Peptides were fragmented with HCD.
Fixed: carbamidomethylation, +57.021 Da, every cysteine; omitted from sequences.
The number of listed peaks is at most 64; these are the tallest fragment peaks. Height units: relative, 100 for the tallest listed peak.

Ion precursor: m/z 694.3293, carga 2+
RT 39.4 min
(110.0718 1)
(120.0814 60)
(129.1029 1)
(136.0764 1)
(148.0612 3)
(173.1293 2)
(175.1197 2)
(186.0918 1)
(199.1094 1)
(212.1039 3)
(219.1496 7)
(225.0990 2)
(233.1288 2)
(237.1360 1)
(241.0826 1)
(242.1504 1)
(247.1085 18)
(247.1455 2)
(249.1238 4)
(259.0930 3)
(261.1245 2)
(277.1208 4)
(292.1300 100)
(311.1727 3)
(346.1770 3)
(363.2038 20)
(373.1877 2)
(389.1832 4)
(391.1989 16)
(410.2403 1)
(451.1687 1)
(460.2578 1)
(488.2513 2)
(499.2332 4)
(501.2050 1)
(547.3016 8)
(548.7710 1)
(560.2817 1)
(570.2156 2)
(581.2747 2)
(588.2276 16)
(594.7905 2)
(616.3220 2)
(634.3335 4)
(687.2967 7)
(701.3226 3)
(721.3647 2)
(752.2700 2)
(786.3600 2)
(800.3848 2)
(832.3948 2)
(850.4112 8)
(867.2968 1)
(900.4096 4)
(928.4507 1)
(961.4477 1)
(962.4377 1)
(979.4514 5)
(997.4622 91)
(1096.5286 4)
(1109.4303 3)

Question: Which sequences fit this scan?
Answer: SGFVPNVVHSSEE (confidence 0.99)

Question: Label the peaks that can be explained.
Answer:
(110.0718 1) immonium H
(120.0814 60) immonium F
(129.1029 1) ?
(136.0764 1) ?
(148.0612 3) y1
(173.1293 2) ?
(175.1197 2) ?
(186.0918 1) ?
(199.1094 1) ?
(212.1039 3) PN internal
(219.1496 7) FV-CO internal
(225.0990 2) HS internal
(233.1288 2) ?
(237.1360 1) VH internal
(241.0826 1) ?
(242.1504 1) ?
(247.1085 18) ?
(247.1455 2) FV internal
(249.1238 4) ?
(259.0930 3) y2-H2O
(261.1245 2) ?
(277.1208 4) ?
(292.1300 100) b3
(311.1727 3) VPN internal
(346.1770 3) ?
(363.2038 20) a4
(373.1877 2) b4-H2O
(389.1832 4) ?
(391.1989 16) b4
(410.2403 1) VPNV internal
(451.1687 1) y4
(460.2578 1) a5
(488.2513 2) b5
(499.2332 4) y9++
(501.2050 1) ?
(547.3016 8) PNVVH internal
(548.7710 1) y10++
(560.2817 1) ?
(570.2156 2) y5-H2O
(581.2747 2) ?
(588.2276 16) y5
(594.7905 2) ?
(616.3220 2) ?
(634.3335 4) PNVVHS internal
(687.2967 7) y6
(701.3226 3) ?
(721.3647 2) ?
(752.2700 2) ?
(786.3600 2) y7
(800.3848 2) ?
(832.3948 2) ?
(850.4112 8) ?
(867.2968 1) ?
(900.4096 4) y8
(928.4507 1) ?
(961.4477 1) ?
(962.4377 1) ?
(979.4514 5) y9-H2O
(997.4622 91) y9
(1096.5286 4) y10
(1109.4303 3) ?

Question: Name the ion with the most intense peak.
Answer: m/z 292.1300 = b3; the first 3 residues (SGF), charge 1+.

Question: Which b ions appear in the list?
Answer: b3, b4 and b5.

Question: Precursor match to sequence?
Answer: Taking 694.3281 as the calculated m/z, the error equals +1.8 ppm.

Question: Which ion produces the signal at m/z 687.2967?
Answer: Ion: y6. m/z: 687.2967. Corresponds to the last 6 residues (VHSSEE), charge 1+.